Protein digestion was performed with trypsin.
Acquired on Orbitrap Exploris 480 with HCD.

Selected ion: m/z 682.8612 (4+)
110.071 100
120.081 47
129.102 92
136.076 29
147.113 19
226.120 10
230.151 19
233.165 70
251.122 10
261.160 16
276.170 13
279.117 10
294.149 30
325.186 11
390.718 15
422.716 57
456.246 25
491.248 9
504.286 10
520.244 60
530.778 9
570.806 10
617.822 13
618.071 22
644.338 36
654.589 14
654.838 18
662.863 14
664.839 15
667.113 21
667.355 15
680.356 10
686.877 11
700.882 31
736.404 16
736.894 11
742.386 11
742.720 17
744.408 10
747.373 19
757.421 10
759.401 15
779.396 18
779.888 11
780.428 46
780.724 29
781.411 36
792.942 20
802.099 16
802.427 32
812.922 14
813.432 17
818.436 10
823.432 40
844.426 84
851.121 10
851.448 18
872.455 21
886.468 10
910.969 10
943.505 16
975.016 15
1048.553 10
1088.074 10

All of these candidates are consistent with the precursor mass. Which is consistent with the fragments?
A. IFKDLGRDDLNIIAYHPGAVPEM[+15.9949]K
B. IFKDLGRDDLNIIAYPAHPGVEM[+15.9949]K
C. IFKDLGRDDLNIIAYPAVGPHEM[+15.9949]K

IFKDLGRDDLNIIAYHPGAVPEM[+15.9949]K, choice A. For the b and y ions, the match counts are 20 for A, 16 for B and 15 for C.

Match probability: 0.99
Identified fragments:
- 110.071: immonium H
- 129.102: y1-H2O+
- 844.426: y8+
- 233.165: a2+
- 520.244: y4+
- 422.716: y8++
- 120.081: immonium F
- 780.428: y8-CH4SO+
- 823.432: y22+++
- 644.338: b11++
- 700.882: b12++
- 294.149: y2+
- 780.724: y21+++
- 136.076: immonium Y
- 456.246: y4-CH4SO+
- 618.071: y22++++ isotope
- 872.455: y23+++
- 792.942: b14++
- 147.113: y1+
- 747.373: y7+
- 230.151: y2-CH4SO+
- 654.838: y23++++ isotope
- 742.720: y20+++ isotope
- 261.160: b2+
- 664.839: y12++
- 390.718: y8-CH4SO++
- 654.589: y23++++
- 617.822: y22++++
- 276.170: int(FK)
- 742.386: y20+++
- 325.186: int(PGAV)
- 757.421: b13++
- 680.356: b18+++
- 504.286: b4+
- 226.120: int(PGA)
- 491.248: y9++
- 530.778: b9++